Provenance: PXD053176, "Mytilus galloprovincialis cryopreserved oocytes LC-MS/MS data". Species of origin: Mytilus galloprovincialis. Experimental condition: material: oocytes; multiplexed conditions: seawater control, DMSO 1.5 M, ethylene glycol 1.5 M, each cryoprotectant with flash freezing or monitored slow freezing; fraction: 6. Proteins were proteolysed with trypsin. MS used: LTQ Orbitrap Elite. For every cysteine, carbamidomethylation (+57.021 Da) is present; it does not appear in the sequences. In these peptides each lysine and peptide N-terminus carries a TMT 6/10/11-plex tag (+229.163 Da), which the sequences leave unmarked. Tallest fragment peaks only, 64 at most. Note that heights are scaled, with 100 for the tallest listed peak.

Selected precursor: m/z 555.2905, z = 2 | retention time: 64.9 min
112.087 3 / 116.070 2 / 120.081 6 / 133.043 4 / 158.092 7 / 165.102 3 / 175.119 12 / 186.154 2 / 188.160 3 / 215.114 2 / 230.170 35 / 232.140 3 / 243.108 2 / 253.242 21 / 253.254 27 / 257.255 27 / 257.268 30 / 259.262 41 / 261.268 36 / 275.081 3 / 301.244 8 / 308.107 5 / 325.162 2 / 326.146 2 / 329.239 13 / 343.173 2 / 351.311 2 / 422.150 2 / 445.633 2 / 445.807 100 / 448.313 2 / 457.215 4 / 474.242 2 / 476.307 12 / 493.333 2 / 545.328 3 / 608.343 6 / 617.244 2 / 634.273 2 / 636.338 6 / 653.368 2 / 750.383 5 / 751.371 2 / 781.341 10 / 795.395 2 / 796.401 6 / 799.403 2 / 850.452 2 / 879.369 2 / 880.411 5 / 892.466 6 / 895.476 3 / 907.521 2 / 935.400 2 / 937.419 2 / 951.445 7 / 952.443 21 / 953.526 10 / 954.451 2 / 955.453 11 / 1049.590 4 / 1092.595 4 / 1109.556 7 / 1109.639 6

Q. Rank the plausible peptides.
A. VFCNQGR (0.99)

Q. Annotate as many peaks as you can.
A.
* 175.119 = y1
* 232.140 = y2
* 474.242 = y4
* 634.273 = y5
* 781.341 = y6
* 329.239 = b1
* 476.307 = b2
* 636.338 = b3
* 750.383 = b4
* 158.092 = y1-NH3
* 215.114 = y2-NH3
* 343.173 = y3-NH3
* 457.215 = y4-NH3
* 617.244 = y5-NH3
* 301.244 = a1
* 448.313 = a2
* 608.343 = a3
* 112.087 = imm. R-NH3
* 120.081 = imm. F
* 133.043 = imm. C(cam)
* 230.170 = intact tag

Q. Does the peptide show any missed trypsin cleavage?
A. No missed cleavages.

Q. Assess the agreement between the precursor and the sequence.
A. By calculation the m/z is 555.2898, which means an error of +1.3 ppm.